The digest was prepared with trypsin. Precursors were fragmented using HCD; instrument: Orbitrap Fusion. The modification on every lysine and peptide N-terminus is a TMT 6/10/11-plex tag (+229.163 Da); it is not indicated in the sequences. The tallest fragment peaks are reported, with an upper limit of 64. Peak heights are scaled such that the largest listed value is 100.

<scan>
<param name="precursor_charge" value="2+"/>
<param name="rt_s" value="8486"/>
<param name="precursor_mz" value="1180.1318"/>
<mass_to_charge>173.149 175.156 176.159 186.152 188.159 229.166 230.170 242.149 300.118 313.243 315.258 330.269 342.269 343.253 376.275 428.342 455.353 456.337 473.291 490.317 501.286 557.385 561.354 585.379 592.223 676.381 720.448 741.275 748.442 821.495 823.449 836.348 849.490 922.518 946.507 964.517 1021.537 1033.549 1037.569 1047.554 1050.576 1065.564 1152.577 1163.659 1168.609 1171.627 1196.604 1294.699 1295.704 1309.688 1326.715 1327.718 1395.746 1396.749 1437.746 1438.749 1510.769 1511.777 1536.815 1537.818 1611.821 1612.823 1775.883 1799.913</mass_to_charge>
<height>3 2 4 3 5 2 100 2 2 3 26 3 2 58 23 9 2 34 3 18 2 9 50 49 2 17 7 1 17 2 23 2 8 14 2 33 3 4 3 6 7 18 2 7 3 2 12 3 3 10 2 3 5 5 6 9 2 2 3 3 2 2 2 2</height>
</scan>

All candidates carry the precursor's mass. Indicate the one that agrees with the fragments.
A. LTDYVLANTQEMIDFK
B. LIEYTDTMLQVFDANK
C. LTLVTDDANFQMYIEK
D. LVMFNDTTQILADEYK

B: LIEYTDTMLQVFDANK. b and y ions matched in the spectrum: 2 for A, 23 for B, 3 for C and 2 for D.

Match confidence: very strong
Peak labels: 230.170 -> whole tag | 343.253 -> b1 | 561.354 -> y3 | 585.379 -> b3 | 456.337 -> b2 | 964.517 -> b6 | 315.258 -> a1 | 823.449 -> y5 | 376.275 -> y1 | 1065.564 -> b7 | 490.317 -> y2 | 676.381 -> y4 | 748.442 -> b4 | 922.518 -> y6 | 1196.604 -> b8 | 1309.688 -> b9 | 557.385 -> a3 | 428.342 -> a2 | 1438.749 -> b10 isotope | 849.490 -> b5 | 720.448 -> a4 | 1050.576 -> y7 | 1163.659 -> y8 | 1437.746 -> b10 | 1047.554 -> b7-H2O | 1396.749 -> y10 isotope | 1395.746 -> y10 | 1033.549 -> y7-NH3 | 1168.609 -> a8 | 473.291 -> y2-NH3 | 1537.818 -> b11 isotope | 1295.704 -> y9 isotope | 1037.569 -> a7 | 1536.815 -> b11 | 1294.699 -> y9 | 1171.627 -> precursor-NH3++ | 1612.823 -> y12 isotope | 242.149 -> internal LQ | 946.507 -> b6-H2O | 821.495 -> a5 | 1511.777 -> y11 isotope | 1510.769 -> y11 | 1611.821 -> y12